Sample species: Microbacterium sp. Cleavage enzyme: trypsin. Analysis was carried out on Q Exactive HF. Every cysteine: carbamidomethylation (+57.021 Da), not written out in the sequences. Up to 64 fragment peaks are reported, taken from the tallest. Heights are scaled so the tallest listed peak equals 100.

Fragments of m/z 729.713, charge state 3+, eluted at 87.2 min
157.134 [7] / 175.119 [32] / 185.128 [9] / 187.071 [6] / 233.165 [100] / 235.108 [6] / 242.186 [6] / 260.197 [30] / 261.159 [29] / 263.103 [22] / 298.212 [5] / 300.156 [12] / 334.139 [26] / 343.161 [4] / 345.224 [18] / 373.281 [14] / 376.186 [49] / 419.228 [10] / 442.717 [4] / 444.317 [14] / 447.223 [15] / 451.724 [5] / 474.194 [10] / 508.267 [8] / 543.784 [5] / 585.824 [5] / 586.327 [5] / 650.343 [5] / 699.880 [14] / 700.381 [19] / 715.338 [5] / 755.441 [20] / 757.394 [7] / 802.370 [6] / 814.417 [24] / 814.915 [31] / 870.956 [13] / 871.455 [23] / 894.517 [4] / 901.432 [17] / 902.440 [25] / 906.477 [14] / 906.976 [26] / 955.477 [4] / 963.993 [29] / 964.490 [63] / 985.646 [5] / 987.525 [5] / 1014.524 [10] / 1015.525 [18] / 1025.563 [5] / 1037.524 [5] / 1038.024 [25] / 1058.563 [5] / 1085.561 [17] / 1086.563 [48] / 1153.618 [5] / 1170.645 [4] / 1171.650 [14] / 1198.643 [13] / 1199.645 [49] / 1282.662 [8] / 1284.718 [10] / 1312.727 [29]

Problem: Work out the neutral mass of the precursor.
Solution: It comes to 2186.117 Da, via (m/z − 1.00728) × 3.

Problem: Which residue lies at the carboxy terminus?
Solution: Arginine (R).

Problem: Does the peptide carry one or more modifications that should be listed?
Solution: No, none to report.

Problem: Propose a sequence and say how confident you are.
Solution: IFDALNDVEQMRPAIEAVR
Confidence in the match: confident, 99%

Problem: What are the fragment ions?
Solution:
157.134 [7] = n/a / 175.119 [32] = y1 / 185.128 [9] = n/a / 187.071 [6] = n/a / 233.165 [100] = a2 / 235.108 [6] = n/a / 242.186 [6] = n/a / 260.197 [30] = n/a / 261.159 [29] = b2 / 263.103 [22] = n/a / 298.212 [5] = n/a / 300.156 [12] = int DAL / 334.139 [26] = int FDA / 343.161 [4] = int LND / 345.224 [18] = y3 / 373.281 [14] = n/a / 376.186 [49] = b3 / 419.228 [10] = a4 / 442.717 [4] = n/a / 444.317 [14] = n/a / 447.223 [15] = b4 / 451.724 [5] = n/a / 474.194 [10] = n/a / 508.267 [8] = n/a / 543.784 [5] = n/a / 585.824 [5] = y10^2+ / 586.327 [5] = y10^2+ 13C / 650.343 [5] = y11^2+ / 699.880 [14] = y12^2+ / 700.381 [19] = y12^2+ 13C / 715.338 [5] = n/a / 755.441 [20] = y7 / 757.394 [7] = y13^2+ / 802.370 [6] = n/a / 814.417 [24] = y14^2+ / 814.915 [31] = y14^2+ 13C / 870.956 [13] = y15^2+ / 871.455 [23] = y15^2+ 13C / 894.517 [4] = y8-NH3 / 901.432 [17] = n/a / 902.440 [25] = n/a / 906.477 [14] = y16^2+ / 906.976 [26] = y16^2+ 13C / 955.477 [4] = y17-NH3^2+ / 963.993 [29] = y17^2+ / 964.490 [63] = y17^2+ 13C / 985.646 [5] = n/a / 987.525 [5] = n/a / 1014.524 [10] = n/a / 1015.525 [18] = n/a / 1025.563 [5] = y9-NH3 / 1037.524 [5] = y18^2+ / 1038.024 [25] = n/a / 1058.563 [5] = n/a / 1085.561 [17] = n/a / 1086.563 [48] = n/a / 1153.618 [5] = y10-NH3 / 1170.645 [4] = y10 / 1171.650 [14] = n/a / 1198.643 [13] = n/a / 1199.645 [49] = n/a / 1282.662 [8] = y11-NH3 / 1284.718 [10] = n/a / 1312.727 [29] = n/a
Likely interfering peptide: SRDDLQSVIALLK (2+), giving y2 260.20, y3 373.28, y4 444.32, b4 474.19, b6 715.34, b7 802.37, b8 901.43, b9 1014.52, b10 1085.56, b11 1198.64